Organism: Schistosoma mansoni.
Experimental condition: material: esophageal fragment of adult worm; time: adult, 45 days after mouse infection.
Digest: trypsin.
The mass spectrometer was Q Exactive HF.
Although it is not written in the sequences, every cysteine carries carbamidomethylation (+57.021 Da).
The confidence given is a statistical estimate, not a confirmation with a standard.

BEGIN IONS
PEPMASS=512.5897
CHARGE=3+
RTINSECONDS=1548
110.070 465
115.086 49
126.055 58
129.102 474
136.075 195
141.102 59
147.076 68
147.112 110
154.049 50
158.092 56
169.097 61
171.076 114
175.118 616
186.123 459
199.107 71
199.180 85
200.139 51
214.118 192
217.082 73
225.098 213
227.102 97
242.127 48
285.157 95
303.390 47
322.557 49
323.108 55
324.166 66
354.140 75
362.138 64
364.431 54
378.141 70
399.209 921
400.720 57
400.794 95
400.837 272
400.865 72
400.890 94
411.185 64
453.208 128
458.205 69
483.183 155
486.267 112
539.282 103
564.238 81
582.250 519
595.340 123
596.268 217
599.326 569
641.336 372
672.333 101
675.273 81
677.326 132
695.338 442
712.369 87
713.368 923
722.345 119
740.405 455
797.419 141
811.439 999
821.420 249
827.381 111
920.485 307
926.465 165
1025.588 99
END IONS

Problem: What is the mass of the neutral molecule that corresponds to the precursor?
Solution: The calculation (m/z − 1.00728) × 3 returns 1534.747 Da.

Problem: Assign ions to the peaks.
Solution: y1 at 175.118; y3 at 399.209; y5 at 599.326; y6 at 713.368; b3 at 324.166; b4 at 453.208; b5 at 582.250; b6 at 695.338; y1-NH3 at 158.092; b2-H2O at 169.097; b5-H2O at 564.238; b6-H2O at 677.326; SH internal at 225.098; SHE internal at 354.140; SHEE internal at 483.183; Imm-H at 110.070

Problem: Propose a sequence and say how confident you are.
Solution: VSHEELQNSLSHR
How sure: 0.99
Another precursor seems to contribute: NVAVSEIHR, charge 2, m/z 512.78; its peaks: b2 at 214.118; b3 at 285.157; y5 at 641.336; y6 at 740.405; y7 at 811.439